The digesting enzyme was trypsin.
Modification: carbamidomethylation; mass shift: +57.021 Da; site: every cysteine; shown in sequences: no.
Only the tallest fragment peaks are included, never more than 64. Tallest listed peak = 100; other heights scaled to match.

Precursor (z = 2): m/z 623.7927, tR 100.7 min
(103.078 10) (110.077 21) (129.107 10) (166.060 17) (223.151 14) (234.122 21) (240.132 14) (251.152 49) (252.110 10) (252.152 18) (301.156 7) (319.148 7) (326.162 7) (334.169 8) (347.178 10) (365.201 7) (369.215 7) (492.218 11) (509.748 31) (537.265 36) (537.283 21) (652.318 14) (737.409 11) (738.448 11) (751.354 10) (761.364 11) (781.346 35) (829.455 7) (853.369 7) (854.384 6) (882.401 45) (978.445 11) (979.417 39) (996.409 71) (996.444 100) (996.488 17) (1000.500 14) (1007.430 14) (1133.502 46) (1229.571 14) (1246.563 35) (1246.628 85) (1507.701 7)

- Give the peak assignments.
  y9 (996.444) | b2 (251.152) | y10 (1133.502) | y8 (882.401) | y9-NH3 (979.417) | y7 (781.346) | y5 (537.283) | y9-H2O (978.445)

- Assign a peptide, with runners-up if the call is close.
  IHNTEDGFASR (99%)

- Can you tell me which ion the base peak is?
  You are looking at y9 at m/z 996.444, which corresponds to the last 9 residues (NTEDGFASR), charge 1+.

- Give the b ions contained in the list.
  b2.

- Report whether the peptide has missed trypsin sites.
  Zero missed sites.